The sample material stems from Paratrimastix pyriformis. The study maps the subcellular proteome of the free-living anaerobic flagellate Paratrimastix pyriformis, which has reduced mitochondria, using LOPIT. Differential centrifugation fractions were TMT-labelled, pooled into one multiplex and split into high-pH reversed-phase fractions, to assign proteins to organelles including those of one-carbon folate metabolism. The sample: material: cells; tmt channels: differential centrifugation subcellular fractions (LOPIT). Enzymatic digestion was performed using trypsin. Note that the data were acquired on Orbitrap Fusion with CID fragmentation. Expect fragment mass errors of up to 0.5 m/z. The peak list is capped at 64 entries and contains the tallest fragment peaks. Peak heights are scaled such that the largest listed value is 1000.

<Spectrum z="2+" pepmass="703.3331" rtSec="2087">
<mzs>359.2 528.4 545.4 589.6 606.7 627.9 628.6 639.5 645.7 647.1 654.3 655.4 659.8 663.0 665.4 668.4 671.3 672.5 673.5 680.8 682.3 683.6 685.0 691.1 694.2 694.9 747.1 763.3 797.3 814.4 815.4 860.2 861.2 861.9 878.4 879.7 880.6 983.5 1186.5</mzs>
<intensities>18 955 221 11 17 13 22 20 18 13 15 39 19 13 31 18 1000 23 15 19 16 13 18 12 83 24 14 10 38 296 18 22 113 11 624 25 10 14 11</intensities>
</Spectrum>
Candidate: [+229.1629]-EADAM[+15.9949]DPQQR
Confidence: 0.90
Could also be: n/a
Modifications: a TMT 6/10/11-plex tag on the N-terminus and oxidation on M5; Monoisotopic mass: 1404.6506 Da; Mass error: +0.7 ppm; Intensity explained: 52%; Precursor neutral mass: 1404.652 Da
Fragment annotation: 528.4 y4, 545.4 b3, 694.2 precursor-18^2, 860.2 b6-18, 861.2 y7, 878.4 b6